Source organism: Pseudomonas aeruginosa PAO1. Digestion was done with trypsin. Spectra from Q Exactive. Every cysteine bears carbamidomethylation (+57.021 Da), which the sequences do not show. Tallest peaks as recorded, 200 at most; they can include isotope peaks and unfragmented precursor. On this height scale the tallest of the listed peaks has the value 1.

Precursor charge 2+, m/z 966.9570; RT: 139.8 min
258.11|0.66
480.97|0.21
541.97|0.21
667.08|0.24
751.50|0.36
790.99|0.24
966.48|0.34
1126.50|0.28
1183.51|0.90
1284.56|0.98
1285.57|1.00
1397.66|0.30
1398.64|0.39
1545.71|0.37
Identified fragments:
258.11,b3-H2O
1126.50,y11
1183.51,y12
1284.56,y13
1285.57,y13 iso1
1397.66,y14
Candidates:
  SSTLFITGATSGFGEACAR (0.60)